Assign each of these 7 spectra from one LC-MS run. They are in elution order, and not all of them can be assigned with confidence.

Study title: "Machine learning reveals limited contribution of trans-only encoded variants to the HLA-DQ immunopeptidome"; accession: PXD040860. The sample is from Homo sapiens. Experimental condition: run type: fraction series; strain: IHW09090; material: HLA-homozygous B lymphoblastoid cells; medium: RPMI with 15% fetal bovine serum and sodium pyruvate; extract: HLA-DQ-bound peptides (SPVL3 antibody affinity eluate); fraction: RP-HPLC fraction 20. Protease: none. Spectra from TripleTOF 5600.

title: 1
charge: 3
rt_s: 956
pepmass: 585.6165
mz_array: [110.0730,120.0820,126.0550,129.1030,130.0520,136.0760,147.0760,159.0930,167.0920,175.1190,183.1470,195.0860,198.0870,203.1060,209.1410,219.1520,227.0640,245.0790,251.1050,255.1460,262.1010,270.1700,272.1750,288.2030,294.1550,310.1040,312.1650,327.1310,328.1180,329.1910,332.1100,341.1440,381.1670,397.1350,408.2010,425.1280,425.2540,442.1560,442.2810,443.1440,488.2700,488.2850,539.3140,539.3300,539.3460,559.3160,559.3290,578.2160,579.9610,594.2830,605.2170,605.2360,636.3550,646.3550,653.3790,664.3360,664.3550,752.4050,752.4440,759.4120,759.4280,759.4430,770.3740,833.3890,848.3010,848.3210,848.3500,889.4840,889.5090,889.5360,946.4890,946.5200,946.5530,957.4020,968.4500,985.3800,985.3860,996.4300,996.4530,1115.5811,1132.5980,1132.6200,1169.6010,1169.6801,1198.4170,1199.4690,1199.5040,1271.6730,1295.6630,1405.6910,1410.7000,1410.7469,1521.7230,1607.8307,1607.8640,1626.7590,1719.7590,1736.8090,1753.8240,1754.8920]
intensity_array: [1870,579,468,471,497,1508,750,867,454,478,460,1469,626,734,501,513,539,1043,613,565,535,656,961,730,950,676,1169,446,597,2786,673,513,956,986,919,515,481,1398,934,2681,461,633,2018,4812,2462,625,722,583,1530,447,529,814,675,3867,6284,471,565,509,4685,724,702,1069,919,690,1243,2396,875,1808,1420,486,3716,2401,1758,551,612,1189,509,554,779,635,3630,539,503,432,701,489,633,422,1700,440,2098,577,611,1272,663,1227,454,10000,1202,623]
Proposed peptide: QSEDYWGHVNPIGPR, probability 0.99
Theoretical neutral mass: 1753.8172 Da
Matched intensity: 48%
Bond coverage: 14 of 14
Protein match: UDP-glucuronic acid decarboxylase 1 (UXS1, Q8NBZ7)
Neutral mass: 1753.828 Da
Ions assigned:
m/z 110.0730: imm(H)
m/z 136.0760: imm(Y)
m/z 159.0930: imm(W)
m/z 175.1190: y(1)
m/z 198.0870: b(2)-H2O
m/z 245.0790: int ED
m/z 255.1460: y(2)-NH3
m/z 270.1700: y(5)++
m/z 272.1750: y(2)
m/z 294.1550: int GHV
m/z 312.1650: y(3)-NH3
m/z 327.1310: b(3)-H2O
m/z 328.1180: b(3)-NH3
m/z 329.1910: y(3)
m/z 332.1100: int SED
m/z 381.1670: int WGH
m/z 408.2010: int GHVN
m/z 425.2540: y(4)-NH3
m/z 442.1560: b(4)-H2O
m/z 442.2810: y(4)
m/z 443.1440: b(4)-NH3
m/z 539.3300: y(5)
m/z 605.2170: b(5)-H2O
m/z 636.3550: y(6)-NH3
m/z 653.3790: y(6)
m/z 752.4440: y(7)
m/z 770.3740: y(13)++
m/z 848.3210: b(7)-H2O
m/z 889.5090: y(8)
m/z 946.5200: y(9)
m/z 985.3800: b(8)-H2O
m/z 1115.5811: y(10)-NH3
m/z 1132.5980: y(10)
m/z 1199.4690: b(10)-NH3
m/z 1295.6630: y(11)
m/z 1410.7000: y(12)
m/z 1521.7230: y(13)-H2O
m/z 1626.7590: y(14)

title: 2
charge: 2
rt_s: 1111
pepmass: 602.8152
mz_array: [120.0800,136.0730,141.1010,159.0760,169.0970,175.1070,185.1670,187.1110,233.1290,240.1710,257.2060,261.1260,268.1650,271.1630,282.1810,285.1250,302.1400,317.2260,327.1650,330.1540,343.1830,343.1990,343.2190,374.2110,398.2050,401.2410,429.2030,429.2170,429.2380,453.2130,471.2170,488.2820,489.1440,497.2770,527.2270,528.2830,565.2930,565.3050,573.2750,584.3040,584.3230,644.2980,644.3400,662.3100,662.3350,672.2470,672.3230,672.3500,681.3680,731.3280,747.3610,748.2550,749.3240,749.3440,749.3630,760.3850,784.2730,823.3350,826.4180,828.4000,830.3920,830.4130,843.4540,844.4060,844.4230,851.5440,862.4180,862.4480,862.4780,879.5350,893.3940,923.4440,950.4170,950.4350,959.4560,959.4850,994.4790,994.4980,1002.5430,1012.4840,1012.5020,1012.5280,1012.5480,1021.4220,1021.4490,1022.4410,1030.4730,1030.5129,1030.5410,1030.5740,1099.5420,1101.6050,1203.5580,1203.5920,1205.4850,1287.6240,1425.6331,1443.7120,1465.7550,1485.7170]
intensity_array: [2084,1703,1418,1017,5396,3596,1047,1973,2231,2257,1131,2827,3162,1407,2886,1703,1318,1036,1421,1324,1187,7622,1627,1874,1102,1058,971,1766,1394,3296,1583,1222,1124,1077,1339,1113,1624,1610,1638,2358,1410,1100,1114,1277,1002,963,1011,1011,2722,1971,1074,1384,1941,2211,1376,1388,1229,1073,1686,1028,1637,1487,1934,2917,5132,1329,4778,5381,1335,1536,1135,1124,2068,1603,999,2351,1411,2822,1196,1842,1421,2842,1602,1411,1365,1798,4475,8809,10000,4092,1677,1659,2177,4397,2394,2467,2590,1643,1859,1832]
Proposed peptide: no confident match
Neutral mass: 1203.616 Da

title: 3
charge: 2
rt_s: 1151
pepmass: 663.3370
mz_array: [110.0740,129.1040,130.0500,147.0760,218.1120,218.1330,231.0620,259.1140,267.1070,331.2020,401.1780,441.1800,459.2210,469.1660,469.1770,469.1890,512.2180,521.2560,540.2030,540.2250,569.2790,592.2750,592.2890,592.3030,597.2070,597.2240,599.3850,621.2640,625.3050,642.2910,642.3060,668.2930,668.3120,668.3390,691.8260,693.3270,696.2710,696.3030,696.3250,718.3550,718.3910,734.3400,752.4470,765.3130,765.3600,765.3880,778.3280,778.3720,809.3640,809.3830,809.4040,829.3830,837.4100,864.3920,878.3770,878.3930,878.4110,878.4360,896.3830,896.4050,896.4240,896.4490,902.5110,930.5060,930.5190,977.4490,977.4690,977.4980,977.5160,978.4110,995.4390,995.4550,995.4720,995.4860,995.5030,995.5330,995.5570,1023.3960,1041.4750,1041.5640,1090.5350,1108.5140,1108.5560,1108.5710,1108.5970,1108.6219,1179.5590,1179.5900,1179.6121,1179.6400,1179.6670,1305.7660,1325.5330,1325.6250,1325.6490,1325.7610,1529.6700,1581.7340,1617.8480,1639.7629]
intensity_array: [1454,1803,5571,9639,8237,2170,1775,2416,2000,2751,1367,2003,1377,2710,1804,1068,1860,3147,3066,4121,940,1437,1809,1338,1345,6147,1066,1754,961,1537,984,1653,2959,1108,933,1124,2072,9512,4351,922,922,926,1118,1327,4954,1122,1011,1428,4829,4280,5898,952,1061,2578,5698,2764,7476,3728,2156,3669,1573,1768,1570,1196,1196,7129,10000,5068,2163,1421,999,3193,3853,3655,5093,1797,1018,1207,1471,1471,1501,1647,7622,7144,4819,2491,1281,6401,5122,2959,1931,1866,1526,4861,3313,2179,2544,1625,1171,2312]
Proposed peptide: SDEHAGVISVLAQ, probability 0.99
Theoretical neutral mass: 1324.6623 Da
Matched intensity: 32%
Bond coverage: 9 of 12
Protein match: Ragulator complex protein LAMTOR5 (LAMTOR5, O43504)
Neutral mass: 1324.659 Da
Ions assigned:
m/z 110.0740: imm(H)
m/z 130.0500: y(1)-NH3
m/z 147.0760: y(1)
m/z 218.1120: y(2)
m/z 331.2020: y(3)
m/z 469.1660: b(4)
m/z 540.2030: b(5)
m/z 597.2240: b(6)
m/z 668.2930: a(7)
m/z 696.3030: b(7)
m/z 809.3830: b(8)
m/z 878.3930: b(9)-H2O
m/z 896.4050: b(9)
m/z 977.4690: b(10)-H2O
m/z 995.4860: b(10)
m/z 1090.5350: b(11)-H2O
m/z 1108.5560: b(11)
m/z 1179.5900: b(12)

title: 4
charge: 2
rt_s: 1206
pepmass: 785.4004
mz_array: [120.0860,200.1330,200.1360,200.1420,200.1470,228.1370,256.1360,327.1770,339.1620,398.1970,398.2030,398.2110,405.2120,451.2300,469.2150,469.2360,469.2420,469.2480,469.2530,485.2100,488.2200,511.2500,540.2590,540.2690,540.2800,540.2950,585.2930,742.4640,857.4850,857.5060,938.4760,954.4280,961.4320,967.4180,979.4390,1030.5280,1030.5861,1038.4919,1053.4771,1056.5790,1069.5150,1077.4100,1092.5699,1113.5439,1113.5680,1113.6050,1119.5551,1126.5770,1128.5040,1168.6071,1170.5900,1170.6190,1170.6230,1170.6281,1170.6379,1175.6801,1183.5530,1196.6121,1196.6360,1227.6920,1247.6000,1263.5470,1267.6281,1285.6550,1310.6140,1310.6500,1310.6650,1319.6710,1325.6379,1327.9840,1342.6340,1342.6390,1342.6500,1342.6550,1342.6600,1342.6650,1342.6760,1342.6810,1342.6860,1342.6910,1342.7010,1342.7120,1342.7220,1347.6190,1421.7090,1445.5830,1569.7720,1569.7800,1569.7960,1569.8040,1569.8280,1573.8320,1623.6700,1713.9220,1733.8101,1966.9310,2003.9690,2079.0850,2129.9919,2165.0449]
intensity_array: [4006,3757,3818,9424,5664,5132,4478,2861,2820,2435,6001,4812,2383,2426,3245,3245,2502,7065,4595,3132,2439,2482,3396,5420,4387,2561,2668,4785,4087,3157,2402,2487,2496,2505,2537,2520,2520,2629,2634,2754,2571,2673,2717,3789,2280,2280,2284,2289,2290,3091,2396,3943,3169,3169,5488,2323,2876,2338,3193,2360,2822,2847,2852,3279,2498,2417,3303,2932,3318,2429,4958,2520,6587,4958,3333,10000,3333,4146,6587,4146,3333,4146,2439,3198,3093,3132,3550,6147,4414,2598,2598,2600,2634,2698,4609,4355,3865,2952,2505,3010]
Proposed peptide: NIGDGGGAADRVINQI, probability 0.90
Theoretical neutral mass: 1568.7907 Da
Matched intensity: 16%
Bond coverage: 9 of 15
Protein match: Transitional endoplasmic reticulum ATPase (VCP, P55072)
Neutral mass: 1568.786 Da
Ions assigned:
m/z 200.1420: a(2)
m/z 228.1370: b(2)
m/z 742.4640: y(6)
m/z 857.4850: y(7)
m/z 967.4180: b(11)-NH3
m/z 1056.5790: y(10)
m/z 1113.6050: y(11)
m/z 1168.6071: a(13)
m/z 1170.6230: y(12)
m/z 1196.6121: b(13)
m/z 1267.6281: y(13)-H2O
m/z 1285.6550: y(13)
m/z 1310.6500: b(14)
m/z 1325.6379: y(14)-NH3
m/z 1342.6760: y(14)
m/z 1569.8040: precursor

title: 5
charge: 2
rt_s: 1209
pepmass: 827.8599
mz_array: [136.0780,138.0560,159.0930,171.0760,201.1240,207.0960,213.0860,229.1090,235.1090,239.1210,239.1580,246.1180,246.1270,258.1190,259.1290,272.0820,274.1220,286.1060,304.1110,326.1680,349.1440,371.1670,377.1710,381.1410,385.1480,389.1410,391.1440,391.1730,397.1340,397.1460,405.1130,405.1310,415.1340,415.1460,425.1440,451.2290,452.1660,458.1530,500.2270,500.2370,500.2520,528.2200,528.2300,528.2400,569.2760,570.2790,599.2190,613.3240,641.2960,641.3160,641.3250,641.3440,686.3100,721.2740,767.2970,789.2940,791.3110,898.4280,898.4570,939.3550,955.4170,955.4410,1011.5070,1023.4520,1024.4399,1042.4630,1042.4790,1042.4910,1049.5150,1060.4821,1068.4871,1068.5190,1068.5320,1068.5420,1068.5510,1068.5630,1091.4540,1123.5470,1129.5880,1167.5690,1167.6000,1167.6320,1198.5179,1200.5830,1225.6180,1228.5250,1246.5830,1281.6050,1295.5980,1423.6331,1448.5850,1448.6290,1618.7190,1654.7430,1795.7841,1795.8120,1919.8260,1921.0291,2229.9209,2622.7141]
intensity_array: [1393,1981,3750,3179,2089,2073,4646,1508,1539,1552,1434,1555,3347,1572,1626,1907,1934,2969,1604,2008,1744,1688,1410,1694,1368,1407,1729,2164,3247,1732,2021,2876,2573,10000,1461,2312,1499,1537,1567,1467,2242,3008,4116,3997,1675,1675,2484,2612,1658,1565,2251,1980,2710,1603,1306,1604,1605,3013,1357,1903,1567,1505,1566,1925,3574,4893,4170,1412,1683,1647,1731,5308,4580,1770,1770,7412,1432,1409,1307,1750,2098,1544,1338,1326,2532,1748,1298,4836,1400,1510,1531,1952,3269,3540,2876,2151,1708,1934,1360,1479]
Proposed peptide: IPDSDISASSSWSDST, probability 0.90
Theoretical neutral mass: 1653.7006 Da
Matched intensity: 15%
Bond coverage: 6 of 15
Protein match: Epithelial discoidin domain-containing receptor 1 (DDR1, Q08345)
Neutral mass: 1653.705 Da
Ions assigned:
m/z 159.0930: imm(W)
m/z 207.0960: y(2)
m/z 304.1110: y(3)-H2O
m/z 326.1680: b(3)
m/z 391.1440: y(4)-H2O
m/z 500.2370: a(5)
m/z 528.2300: b(5)
m/z 613.3240: a(6)
m/z 641.3160: b(6)
m/z 955.4410: b(10)-H2O
m/z 1042.4630: b(11)-H2O
m/z 1060.4821: b(11)
m/z 1228.5250: b(12)-H2O
m/z 1246.5830: b(12)
m/z 1448.6290: b(14)

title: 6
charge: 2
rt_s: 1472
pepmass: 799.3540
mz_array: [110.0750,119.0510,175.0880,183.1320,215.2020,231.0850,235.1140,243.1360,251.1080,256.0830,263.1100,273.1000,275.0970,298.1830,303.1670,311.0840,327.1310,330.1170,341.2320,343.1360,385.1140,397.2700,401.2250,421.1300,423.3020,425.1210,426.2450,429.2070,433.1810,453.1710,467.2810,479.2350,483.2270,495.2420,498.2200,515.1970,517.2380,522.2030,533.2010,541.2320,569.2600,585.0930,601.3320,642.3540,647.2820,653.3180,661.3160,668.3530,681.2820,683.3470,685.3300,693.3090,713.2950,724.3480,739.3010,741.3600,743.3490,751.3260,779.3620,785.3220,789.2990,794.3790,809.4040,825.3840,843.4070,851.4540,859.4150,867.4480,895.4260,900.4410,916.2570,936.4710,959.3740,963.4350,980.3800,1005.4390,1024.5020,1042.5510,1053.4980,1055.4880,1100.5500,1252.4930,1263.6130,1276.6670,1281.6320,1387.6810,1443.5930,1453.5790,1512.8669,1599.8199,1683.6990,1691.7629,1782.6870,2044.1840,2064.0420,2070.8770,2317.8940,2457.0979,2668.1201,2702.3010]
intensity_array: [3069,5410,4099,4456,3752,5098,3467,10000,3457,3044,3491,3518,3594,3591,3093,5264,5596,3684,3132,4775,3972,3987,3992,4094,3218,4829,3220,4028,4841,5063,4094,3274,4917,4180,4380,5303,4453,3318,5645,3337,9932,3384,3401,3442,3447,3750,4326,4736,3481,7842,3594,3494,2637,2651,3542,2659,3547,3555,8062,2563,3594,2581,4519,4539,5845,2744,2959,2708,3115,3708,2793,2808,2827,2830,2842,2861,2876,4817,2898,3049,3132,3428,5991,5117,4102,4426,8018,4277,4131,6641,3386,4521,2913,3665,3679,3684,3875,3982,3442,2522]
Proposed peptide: unassigned
Neutral mass: 1596.693 Da

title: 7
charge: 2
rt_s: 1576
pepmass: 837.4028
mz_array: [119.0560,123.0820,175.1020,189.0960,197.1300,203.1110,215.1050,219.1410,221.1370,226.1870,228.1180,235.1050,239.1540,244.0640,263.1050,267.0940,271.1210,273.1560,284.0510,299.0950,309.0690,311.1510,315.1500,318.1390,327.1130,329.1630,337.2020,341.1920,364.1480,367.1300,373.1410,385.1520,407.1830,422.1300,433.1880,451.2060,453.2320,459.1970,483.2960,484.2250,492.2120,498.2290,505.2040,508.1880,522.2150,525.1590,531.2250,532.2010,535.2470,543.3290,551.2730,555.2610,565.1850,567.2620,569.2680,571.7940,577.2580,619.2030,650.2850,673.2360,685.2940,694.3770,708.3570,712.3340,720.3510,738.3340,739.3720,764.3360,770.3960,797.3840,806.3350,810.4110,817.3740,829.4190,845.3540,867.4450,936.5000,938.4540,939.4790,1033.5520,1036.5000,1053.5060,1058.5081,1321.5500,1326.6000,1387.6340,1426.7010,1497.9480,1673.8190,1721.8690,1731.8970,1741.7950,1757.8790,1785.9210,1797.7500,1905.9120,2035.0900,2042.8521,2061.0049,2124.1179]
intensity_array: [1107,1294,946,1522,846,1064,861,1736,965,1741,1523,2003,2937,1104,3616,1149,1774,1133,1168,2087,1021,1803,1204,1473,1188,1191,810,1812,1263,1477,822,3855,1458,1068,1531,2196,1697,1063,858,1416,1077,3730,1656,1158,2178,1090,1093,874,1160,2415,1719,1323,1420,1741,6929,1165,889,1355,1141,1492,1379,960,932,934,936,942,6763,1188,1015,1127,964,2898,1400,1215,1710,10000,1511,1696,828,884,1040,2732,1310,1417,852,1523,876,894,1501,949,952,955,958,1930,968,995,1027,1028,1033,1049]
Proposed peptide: none found
Neutral mass: 1672.791 Da